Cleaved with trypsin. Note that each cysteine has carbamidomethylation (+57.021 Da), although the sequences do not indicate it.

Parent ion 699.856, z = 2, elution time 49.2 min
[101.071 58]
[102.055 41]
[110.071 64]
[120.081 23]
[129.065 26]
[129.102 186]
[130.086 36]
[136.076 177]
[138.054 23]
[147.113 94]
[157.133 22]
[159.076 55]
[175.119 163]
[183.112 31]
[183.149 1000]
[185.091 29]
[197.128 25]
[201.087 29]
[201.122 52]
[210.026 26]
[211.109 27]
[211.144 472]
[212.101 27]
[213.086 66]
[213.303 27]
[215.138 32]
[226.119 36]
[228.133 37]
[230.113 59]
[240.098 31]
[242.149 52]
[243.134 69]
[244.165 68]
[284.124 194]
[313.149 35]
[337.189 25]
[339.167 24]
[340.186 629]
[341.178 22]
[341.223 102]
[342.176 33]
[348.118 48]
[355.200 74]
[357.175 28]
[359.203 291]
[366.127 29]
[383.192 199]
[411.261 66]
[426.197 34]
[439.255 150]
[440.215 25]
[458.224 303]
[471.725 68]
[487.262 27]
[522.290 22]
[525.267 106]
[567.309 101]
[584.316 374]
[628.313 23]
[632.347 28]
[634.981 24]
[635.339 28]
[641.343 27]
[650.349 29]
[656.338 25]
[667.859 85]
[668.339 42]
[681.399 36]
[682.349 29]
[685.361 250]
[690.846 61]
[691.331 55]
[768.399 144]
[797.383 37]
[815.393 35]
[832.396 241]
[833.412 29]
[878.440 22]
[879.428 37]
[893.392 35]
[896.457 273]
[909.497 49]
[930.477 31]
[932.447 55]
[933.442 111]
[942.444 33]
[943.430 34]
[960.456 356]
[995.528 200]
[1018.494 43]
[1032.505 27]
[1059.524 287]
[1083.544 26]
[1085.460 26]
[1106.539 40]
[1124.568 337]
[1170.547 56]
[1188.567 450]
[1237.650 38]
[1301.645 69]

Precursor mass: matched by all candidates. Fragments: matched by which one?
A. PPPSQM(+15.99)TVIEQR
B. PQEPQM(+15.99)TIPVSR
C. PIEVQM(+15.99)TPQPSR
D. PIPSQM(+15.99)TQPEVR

Candidate C. Matched b and y ions per candidate: 2 for A, 3 for B, 15 for C and 4 for D.

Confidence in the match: 99%
Peak identities:
  101.07 Imm-Q
  102.06 Imm-E
  175.12 y1
  183.15 a2
  185.09 internal PS
  211.14 b2
  215.14 internal IE-CO
  226.12 internal PQ
  228.13 internal VQ
  243.13 internal IE
  313.15 internal QPS
  339.17 internal EVQ-H2O
  340.19 b3
  342.18 y3-NH3
  357.18 internal EVQ
  359.20 y3
  411.26 a4
  439.26 b4
  471.73 y8-H2O(2+)
  487.26 y4
  567.31 b5
  584.32 y5
  650.35 b6-CH4SO
  667.86 precursor-CH4SO(2+)
  668.34 y6-NH3
  685.36 y6
  690.85 precursor-H2O(2+)
  768.40 y7-CH4SO
  797.38 b7-H2O
  815.39 b7
  832.40 y7
  896.46 y8-CH4SO
  942.44 y8-H2O
  943.43 y8-NH3
  960.46 y8
  995.53 y9-CH4SO
  1059.52 y9
  1124.57 y10-CH4SO
  1170.55 y10-H2O
  1188.57 y10
  1237.65 y11-CH4SO
  1301.65 y11